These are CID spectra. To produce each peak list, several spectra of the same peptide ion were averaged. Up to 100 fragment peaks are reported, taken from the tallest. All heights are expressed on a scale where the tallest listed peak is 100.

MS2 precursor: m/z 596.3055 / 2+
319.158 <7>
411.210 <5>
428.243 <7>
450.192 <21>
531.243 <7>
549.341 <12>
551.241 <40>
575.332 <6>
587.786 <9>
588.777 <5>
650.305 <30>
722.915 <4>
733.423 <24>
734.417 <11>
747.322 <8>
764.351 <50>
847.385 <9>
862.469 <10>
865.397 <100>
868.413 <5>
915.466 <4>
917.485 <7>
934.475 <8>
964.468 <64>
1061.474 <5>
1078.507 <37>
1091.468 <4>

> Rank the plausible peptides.
INVTNVTMDGK
Match probability: 0.99

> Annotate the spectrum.
319.158 = y3; 428.243 = b4; 450.192 = y4; 531.243 = y10-NH3++; 551.241 = y5; 587.786 = parent-NH3++; 650.305 = y6; 747.322 = y7-NH3; 764.351 = y7; 847.385 = y8-H2O; 865.397 = y8; 964.468 = y9; 1061.474 = y10-NH3; 1078.507 = y10

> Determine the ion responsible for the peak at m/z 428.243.
The ion b4 accounts for m/z 428.243: the first 4 residues (INVT), charge 1+.